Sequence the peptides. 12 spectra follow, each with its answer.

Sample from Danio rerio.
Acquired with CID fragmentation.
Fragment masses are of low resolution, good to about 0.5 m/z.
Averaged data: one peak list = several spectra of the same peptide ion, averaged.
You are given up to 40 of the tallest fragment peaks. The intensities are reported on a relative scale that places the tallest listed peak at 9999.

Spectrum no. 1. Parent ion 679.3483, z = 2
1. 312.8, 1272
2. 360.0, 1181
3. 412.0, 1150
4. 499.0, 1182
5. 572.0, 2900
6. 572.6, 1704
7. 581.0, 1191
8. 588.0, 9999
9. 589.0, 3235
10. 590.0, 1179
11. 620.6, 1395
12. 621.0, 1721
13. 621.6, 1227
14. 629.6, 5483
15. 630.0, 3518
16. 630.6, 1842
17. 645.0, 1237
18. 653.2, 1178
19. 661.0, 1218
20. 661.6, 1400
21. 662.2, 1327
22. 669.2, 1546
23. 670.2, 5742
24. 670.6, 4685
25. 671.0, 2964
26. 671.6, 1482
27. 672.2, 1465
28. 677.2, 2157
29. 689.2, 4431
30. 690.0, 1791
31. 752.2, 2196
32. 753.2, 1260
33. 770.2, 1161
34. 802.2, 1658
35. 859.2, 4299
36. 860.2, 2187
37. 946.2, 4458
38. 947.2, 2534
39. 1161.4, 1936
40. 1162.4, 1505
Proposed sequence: VPSQSGLTPMGGAR [near certain]
PTMs: none
Explained peaks: y4+ 360.0, y6+ 588.0, y7+ 689.2, y8+ 802.2, y9+ 859.2, y10+ 946.2, y12+ 1161.4, y12++ 581.0, y13++ 629.6, b4+ 412.0, b5+ 499.0, b7+ 669.2, b8+ 770.2, b8-H2O+ 752.2, precursor-H2O++ 670.2, y6+ isotope 589.0, y9+ isotope 860.2, y10+ isotope 947.2, y12+ isotope 1162.4

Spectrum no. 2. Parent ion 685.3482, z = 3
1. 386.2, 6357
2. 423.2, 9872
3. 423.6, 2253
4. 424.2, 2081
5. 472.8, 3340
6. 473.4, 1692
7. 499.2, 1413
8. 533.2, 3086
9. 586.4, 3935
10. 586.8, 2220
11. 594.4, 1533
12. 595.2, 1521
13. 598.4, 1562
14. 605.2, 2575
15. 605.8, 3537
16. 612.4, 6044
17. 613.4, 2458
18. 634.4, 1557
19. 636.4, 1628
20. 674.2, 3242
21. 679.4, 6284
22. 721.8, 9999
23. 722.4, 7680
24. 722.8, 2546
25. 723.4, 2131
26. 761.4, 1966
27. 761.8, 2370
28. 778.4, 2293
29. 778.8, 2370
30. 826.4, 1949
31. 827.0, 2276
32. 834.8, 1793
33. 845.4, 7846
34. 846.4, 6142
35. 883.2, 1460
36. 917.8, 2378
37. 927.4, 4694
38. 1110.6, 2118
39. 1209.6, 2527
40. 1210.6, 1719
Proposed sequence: SNPEAIGDVVQVPNTFPNR [near certain]
PTMs: none
Explained peaks: y3+ 386.2, y4+ 533.2, y5+ 634.4, y7+ 845.4, y7++ 423.2, y8++ 472.8, y10++ 586.4, y13++ 721.8, y14++ 778.8, y17++ 927.4, b5+ 499.2, b6+ 612.4, b11+ 1110.6, b12+ 1209.6, b12++ 605.8, b15++ 761.8, b16++ 834.8, precursor-H2O+++ 679.4, b6+ isotope 613.4, b12+ isotope 1210.6

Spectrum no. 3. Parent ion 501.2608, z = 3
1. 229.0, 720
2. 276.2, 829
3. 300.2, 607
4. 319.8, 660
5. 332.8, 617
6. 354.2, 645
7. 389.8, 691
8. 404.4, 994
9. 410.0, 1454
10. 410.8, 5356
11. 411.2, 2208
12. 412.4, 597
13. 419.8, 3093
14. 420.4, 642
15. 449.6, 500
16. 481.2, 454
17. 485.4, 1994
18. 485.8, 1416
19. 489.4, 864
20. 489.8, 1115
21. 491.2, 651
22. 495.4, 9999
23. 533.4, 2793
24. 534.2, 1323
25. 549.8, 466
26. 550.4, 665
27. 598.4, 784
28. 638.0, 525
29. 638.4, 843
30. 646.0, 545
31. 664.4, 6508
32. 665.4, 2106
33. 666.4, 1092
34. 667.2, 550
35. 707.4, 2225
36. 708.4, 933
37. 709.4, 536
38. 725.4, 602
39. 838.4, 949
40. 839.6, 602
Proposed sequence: VEAPLQSIMEQTR [near certain]
PTMs: none
Explained peaks: y2+ 276.2, y3+ 404.4, y4+ 533.4, y5+ 664.4, y5++ 332.8, b2+ 229.0, b3+ 300.2, b6+ 638.4, b6++ 319.8, b7+ 725.4, b8+ 838.4, b8++ 419.8, b9++ 485.4, b10++ 549.8, b7-H2O+ 707.4, b7-H2O++ 354.2, b8-H2O++ 410.8, precursor-H2O+++ 495.4, y5+ isotope 665.4, b7-H2O+ isotope 708.4, b8+ isotope 839.6

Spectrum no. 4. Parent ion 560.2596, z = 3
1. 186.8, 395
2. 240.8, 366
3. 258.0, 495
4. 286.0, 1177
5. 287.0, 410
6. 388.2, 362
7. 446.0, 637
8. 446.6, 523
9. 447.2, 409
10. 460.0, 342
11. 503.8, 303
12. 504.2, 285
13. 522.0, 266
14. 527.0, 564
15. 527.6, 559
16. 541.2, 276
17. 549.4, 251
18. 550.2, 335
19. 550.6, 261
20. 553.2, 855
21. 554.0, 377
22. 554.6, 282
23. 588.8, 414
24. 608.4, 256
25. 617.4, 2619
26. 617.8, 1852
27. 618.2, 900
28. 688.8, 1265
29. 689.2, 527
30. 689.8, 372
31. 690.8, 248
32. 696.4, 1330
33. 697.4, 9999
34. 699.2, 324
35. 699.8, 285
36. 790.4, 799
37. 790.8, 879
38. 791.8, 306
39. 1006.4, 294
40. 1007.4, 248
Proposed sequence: VWC(+57.02)GAVSGGQTEYHK [near certain]
PTMs: carbamidomethylation on C3
Explained peaks: y9+ 1006.4, y9++ 503.8, y10++ 553.2, y11++ 588.8, y12++ 617.4, y13++ 697.4, y14++ 790.8, b2+ 286.0, b3+ 446.0, a2+ 258.0, y13-NH3++ or y13-H2O++ 688.8

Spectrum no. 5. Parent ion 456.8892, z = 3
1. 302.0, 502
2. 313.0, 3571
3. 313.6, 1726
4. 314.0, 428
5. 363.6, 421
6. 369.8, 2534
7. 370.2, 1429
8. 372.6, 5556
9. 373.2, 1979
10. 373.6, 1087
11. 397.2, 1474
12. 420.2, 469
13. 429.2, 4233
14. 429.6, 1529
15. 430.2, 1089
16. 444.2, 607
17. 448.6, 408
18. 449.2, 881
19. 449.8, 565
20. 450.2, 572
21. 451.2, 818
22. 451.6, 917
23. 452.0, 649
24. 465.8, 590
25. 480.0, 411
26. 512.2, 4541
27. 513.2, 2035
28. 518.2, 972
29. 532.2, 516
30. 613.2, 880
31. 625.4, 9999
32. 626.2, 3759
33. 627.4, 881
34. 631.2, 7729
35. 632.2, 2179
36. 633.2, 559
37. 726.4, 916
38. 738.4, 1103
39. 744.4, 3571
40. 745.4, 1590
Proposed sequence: TDEGDILLDYSK [very likely]
PTMs: none
Explained peaks: y3+ 397.2, y4+ 512.2, y5+ 625.4, y6+ 738.4, y6++ 369.8, b5+ 518.2, b6+ 631.2, b7+ 744.4, b7++ 372.6, b8++ 429.2, b6-H2O+ 613.2, b8-H2O++ 420.2, precursor-H2O+++ 451.2, y4+ isotope 513.2, b6+ isotope 632.2, b7+ isotope 745.4

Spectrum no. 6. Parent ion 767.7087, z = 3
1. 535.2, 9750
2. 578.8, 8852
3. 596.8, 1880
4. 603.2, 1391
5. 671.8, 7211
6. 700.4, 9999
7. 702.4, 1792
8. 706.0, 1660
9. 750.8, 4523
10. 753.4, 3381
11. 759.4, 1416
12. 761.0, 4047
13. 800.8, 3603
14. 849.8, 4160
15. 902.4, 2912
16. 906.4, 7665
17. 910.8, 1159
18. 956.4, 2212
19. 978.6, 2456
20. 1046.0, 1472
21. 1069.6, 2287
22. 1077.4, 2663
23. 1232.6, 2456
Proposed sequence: SGDMVIVVTGWSPGSGHTNIMR [very likely]
PTMs: none
Explained peaks: y10+ 1069.6, y10++ 535.2, y11++ 578.8, y12++ 671.8, y13++ 700.4, y14++ 750.8, y15++ 800.8, y16++ 849.8, y17++ 906.4, y18++ 956.4, b6+ 603.2, b7+ 702.4, b9+ 902.4, b12+ 1232.6

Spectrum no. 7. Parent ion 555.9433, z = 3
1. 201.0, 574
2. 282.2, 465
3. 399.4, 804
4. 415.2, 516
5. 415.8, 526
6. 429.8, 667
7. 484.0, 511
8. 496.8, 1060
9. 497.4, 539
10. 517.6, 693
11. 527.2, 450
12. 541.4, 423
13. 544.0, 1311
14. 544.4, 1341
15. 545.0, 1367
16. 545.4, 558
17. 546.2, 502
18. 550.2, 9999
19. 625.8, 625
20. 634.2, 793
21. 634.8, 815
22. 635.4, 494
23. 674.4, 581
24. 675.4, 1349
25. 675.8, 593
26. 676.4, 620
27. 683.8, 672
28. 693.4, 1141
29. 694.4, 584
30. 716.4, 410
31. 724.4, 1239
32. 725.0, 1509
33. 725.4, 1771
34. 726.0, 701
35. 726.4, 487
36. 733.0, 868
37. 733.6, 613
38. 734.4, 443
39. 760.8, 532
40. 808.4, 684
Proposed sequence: VTVVC(+57.02)DPSDYNVVAK [near certain]
PTMs: carbamidomethylation on C5
Explained peaks: y6+ 693.4, y7+ 808.4, y9++ 496.8, y12++ 683.8, y13++ 733.6, b4+ 399.4, b6+ 674.4, b8++ 429.8, y13-H2O++ 724.4, b3-H2O+ 282.2, b5-H2O+ 541.4, b12++ or y6-H2O+ 675.4, precursor-H2O+++ 550.2, y6+ isotope 694.4

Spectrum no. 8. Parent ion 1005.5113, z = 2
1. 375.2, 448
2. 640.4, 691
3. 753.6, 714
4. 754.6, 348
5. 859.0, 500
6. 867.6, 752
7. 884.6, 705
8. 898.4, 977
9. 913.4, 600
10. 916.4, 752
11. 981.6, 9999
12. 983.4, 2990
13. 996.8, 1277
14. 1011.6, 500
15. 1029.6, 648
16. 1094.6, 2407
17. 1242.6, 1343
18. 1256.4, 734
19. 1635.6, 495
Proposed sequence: YLDFETFLPMLQHISR [very likely]
PTMs: none
Explained peaks: y3+ 375.2, y6+ 753.6, y7+ 884.6, y8+ 981.6, y9+ 1094.6, b7+ 916.4, b8+ 1029.6, b13+ 1635.6, b7-H2O+ 898.4, b8-H2O+ 1011.6, precursor-H2O++ 996.8, y6+ isotope 754.6

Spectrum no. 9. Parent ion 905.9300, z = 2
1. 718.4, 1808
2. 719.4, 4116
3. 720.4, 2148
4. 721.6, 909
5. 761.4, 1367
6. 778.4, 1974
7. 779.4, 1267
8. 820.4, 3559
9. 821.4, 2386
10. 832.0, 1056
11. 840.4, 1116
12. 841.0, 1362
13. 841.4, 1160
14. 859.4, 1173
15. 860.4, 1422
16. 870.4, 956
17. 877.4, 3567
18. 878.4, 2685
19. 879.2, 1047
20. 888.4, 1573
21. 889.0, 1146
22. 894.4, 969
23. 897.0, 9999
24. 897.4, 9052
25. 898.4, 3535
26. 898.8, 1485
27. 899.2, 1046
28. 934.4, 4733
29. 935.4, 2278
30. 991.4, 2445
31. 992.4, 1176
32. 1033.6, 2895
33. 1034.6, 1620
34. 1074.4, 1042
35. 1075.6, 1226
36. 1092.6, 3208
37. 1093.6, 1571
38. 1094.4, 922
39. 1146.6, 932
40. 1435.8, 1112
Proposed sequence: TM(+15.99)ASSGNLVNTPFVDEI [very likely]
PTMs: oxidation on M2
Explained peaks: y6+ 719.4, y7+ 820.4, y8+ 934.4, y9+ 1033.6, y10+ 1146.6, b8+ 778.4, b9+ 877.4, b10+ 991.4, b11+ 1092.6, b14+ 1435.8, b8-NH3+ 761.4, b9-H2O+ 859.4, b9-NH3+ 860.4, b11-H2O+ 1074.4, b11-NH3+ 1075.6, precursor-H2O++ 897.0, y6+ isotope 720.4, b8+ isotope 779.4, y7+ isotope 821.4, y8+ isotope 935.4, b10+ isotope 992.4, y9+ isotope 1034.6, b11+ isotope 1093.6

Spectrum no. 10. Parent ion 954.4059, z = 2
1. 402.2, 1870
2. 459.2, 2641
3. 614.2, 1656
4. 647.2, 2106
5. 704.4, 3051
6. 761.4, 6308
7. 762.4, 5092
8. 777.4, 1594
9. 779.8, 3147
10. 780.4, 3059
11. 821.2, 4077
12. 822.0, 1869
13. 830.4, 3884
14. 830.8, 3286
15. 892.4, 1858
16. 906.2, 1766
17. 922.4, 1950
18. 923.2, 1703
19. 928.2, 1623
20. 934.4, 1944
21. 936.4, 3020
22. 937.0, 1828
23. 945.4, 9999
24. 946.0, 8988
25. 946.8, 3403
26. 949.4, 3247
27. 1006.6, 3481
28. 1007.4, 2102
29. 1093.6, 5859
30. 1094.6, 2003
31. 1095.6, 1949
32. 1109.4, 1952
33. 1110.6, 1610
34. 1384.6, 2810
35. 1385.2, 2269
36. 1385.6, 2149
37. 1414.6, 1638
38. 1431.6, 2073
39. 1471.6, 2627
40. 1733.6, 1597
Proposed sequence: TFTSSGSM(+15.99)SGGMGGGMGGGIR [near certain]
PTMs: oxidation on M8
Explained peaks: y4+ 402.2, y5+ 459.2, y7+ 647.2, y8+ 704.4, y9+ 761.4, y10+ 892.4, y11+ 949.4, y12+ 1006.6, y13+ 1093.6, y16+ 1384.6, y17+ 1471.6, y18++ 779.8, y19++ 830.4, b20+ 1733.6, b16-H2O+ 1431.6, precursor-H2O++ 945.4, y12+ isotope 1007.4, y13+ isotope 1094.6

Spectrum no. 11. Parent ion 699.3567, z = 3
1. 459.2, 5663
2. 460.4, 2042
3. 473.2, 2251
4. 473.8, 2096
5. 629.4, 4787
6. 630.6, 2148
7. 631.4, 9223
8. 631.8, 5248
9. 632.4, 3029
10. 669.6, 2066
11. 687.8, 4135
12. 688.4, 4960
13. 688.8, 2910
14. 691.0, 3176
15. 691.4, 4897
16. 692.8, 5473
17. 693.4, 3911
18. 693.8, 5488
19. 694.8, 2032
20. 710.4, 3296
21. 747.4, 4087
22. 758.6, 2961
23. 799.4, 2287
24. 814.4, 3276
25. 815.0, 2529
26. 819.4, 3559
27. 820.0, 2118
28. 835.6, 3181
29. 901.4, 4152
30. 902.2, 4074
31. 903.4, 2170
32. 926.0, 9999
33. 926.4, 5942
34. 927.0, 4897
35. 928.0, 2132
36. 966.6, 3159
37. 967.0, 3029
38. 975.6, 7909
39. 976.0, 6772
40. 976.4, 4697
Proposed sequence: YMSSGPVLAM(+15.99)VWEGLNVVK [near certain]
PTMs: oxidation on M10
Explained peaks: y4+ 459.2, y6+ 629.4, y7+ 758.6, y11++ 631.4, y12++ 687.8, y15++ 814.4, y17++ 901.4, y18++ 967.0, b8+ 835.6, b15++ 819.4, b17++ 926.0, b18++ 975.6, precursor-H2O+++ 693.4, y4+ isotope 460.4, y6+ isotope 630.6

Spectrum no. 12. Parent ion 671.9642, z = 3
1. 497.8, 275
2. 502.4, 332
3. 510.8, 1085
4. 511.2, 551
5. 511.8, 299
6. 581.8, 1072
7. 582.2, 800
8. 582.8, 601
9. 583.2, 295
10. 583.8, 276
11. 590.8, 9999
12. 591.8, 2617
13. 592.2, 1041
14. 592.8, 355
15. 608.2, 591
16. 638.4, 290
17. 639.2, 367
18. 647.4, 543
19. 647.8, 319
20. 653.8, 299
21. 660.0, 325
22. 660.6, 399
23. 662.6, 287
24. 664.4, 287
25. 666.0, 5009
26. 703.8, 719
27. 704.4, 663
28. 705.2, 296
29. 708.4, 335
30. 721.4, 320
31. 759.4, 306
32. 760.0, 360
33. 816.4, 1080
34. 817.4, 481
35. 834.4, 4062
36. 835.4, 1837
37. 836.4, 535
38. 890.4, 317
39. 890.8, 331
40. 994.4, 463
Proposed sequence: SEDFELIC(+57.02)PNTPDTTM(+15.99)K [very likely]
PTMs: carbamidomethylation on C8 and oxidation on M16
Explained peaks: y6+ 708.4, y9++ 510.8, y10++ 590.8, y11++ 647.4, y12++ 703.8, b5+ 608.2, b6+ 721.4, b7+ 834.4, b8+ 994.4, y10-H2O++ 581.8, b7-H2O+ 816.4, precursor-H2O+++ 666.0, b7-H2O+ isotope 817.4, b7+ isotope 835.4